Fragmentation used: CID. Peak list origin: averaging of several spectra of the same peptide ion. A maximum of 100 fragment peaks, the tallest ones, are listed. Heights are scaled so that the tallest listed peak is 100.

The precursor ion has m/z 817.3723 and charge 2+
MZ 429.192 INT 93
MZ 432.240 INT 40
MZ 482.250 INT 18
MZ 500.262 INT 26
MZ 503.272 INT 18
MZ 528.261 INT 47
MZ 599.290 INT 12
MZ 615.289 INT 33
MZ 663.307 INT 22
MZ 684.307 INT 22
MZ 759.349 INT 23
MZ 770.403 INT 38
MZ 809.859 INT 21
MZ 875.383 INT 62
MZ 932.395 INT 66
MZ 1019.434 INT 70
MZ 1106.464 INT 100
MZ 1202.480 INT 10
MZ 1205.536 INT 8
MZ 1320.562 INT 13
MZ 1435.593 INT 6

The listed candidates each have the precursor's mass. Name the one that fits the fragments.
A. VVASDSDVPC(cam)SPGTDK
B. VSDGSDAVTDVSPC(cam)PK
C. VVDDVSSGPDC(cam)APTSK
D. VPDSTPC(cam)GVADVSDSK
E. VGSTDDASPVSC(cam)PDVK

Answer: C, VVDDVSSGPDC(cam)APTSK. Matches (b and y ions) = 1 for A, 0 for B, 15 for C, 0 for D and 0 for E.

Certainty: secure
Peak labels:
432.240 y4
503.272 y5
663.307 y6
875.383 y8
932.395 y9
1019.434 y10
1106.464 y11
1205.536 y12
1320.562 y13
1435.593 y14
429.192 b4
528.261 b5
615.289 b6
759.349 b8
1202.480 b12
684.307 b7-H2O
500.262 a5